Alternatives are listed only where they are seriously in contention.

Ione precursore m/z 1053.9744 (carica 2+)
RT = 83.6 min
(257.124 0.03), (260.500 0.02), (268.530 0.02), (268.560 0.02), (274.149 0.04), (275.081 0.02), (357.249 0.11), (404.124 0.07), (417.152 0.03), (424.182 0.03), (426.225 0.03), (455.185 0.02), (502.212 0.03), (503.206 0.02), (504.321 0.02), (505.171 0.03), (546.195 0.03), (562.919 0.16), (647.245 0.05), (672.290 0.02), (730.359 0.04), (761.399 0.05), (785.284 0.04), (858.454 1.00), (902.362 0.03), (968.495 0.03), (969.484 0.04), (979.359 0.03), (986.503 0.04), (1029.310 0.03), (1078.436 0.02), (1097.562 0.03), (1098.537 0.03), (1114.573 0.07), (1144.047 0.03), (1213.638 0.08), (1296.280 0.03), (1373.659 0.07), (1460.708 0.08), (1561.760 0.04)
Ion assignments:
b2: 257.124
internal-NC[Carbamidomethyl]: 275.081
y3: 357.249
internal-NC[Carbamidomethyl]E: 404.124
b3: 417.152
internal-PPC[Carbamidomethyl]F: 502.212
y4: 504.321
internal-NC[Carbamidomethyl]ET: 505.171
b4: 546.195
b5: 647.245
y6: 761.399
y7: 858.454
y8-NH3: 969.484
y8: 986.503
y9-NH3: 1097.562
y9: 1114.573
y10: 1213.638
y11: 1373.659
y12: 1460.708
y13: 1561.760
Sequences that fit:
#1 [Carbamyl]-VNC[Carbamidomethyl]ETSC[Carbamidomethyl]VQQPPC[Carbamidomethyl]FPLK [0.99]
Modified residues: carbamylation on the N-terminus, carbamidomethylation on C3, carbamidomethylation on C7 and carbamidomethylation on C13 | Chemical formula: C88H139N25O29S3 | Precursor error: +0.5 ppm | Bond coverage: 12 of 16 | Neutral mass: 2105.934 Da | Order not fixed by the main ion series: V1-N2, P12-C13, P15-K17

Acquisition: The sample was prepared from Homo sapiens. Sample details: strain: NB4; material: cells; medium: RPMI-1640; method: label-free nanoLC-MS/MS, Q Exactive, Top10 HCD. Fragmentation mode: HCD.